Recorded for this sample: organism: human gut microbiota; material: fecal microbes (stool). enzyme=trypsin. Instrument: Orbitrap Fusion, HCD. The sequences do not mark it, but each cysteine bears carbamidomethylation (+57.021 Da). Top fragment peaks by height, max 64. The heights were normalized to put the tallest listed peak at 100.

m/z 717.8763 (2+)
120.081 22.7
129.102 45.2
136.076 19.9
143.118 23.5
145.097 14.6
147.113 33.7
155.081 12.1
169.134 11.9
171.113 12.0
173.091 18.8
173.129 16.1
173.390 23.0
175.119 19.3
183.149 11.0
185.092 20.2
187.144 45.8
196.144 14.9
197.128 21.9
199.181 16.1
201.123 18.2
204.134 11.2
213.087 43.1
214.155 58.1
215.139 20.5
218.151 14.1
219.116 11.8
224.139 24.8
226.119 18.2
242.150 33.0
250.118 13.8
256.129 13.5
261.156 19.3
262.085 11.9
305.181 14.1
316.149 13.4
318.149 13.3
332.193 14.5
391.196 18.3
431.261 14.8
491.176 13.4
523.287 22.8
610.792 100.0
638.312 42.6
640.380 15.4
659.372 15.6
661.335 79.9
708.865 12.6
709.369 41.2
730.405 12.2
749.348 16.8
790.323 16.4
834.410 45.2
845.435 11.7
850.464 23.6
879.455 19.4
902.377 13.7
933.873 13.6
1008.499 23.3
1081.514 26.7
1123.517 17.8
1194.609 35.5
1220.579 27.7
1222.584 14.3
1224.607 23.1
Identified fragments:
129.10  y1-H2O
147.11  y1
183.15  a2
204.13  y2
305.18  y3
661.34  y13++
708.87  precursor-H2O++
709.37  precursor-NH3++
850.46  y8
1224.61  y12
Proposed sequence: LPSDATPVLDVTGK with a sodium ion in place of a proton (+21.982 Da); the site is not settled [40%]
Precursor neutral mass: 1433.738 Da